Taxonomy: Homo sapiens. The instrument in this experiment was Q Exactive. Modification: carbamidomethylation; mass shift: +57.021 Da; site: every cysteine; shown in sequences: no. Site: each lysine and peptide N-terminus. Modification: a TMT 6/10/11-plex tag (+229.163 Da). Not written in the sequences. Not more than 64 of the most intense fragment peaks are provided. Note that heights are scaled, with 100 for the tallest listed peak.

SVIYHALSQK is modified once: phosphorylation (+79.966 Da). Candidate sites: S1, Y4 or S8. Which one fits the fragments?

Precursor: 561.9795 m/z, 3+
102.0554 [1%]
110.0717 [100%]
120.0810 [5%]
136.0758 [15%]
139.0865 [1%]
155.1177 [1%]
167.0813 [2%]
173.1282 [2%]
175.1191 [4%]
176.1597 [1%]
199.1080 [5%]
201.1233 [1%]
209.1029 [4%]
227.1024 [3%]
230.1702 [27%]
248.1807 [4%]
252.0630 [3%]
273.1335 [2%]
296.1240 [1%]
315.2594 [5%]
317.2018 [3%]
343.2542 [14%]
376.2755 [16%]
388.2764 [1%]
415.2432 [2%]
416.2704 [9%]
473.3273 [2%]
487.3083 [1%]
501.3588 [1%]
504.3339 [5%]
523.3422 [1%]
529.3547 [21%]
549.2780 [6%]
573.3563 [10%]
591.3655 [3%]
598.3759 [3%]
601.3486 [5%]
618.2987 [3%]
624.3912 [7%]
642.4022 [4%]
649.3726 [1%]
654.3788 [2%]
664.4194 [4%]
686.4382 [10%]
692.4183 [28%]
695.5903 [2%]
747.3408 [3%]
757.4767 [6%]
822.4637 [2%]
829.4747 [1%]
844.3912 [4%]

The modified site is S8, giving SVIYHALS[Phospho]QK. Evidence: b_5(2+) at 415.2432, b_4 at 692.4183 and b_5 at 829.4747. Fits S8. Does not fit Y4. Fits S8, not S1: b_2 at 416.2704, b_3 at 529.3547 and b_4 at 692.4183.

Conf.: firm, 99%
Annotated peaks: y_1 (376.28), y_2 (504.33), b_1 (317.20), b_2 (416.27), b_3 (529.35), b_4 (692.42), b_5 (829.47), b_5(2+) (415.24), y_2-NH3 (487.31), y_3-H3PO4 (573.36), y_4-H3PO4 (686.44), y_5-H3PO4 (757.48), a_2 (388.28), a_3 (501.36), a_4 (664.42), internal HA (209.10), Imm-H (110.07), Imm-Y (136.08), tag ion (230.17)